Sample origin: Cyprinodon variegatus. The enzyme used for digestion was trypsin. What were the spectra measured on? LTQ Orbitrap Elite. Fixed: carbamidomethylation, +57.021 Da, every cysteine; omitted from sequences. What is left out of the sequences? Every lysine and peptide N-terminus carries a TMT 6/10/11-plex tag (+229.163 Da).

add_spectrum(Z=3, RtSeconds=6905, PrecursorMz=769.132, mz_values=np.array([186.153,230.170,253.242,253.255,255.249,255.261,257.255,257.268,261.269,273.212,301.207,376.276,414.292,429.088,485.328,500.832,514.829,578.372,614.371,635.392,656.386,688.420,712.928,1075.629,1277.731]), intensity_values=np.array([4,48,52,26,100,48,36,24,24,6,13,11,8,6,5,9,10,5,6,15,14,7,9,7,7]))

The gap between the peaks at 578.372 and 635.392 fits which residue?
Measured gap 57.020 versus residue mass 57.021: a match to glycine (G).

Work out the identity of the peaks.
230.17 = cleaved tag, 273.21 = a1, 301.21 = b1, 376.28 = y1, 414.29 = b2, 485.33 = b3, 514.83 = b6++, 578.37 = y3, 614.37 = b4, 635.39 = y4, 656.39 = b9++, 712.93 = b10++, 1277.73 = y10

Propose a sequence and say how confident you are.
ALAEGKPGELFVGTTK [0.99]

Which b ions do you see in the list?
b1, b2, b3, b4, b6, b9 and b10.

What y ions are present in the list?
y1, y3, y4 and y10.

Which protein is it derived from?
EMAP like 2 (A0A3Q2D147), residues 554 to 569 (shared; other genes: 2).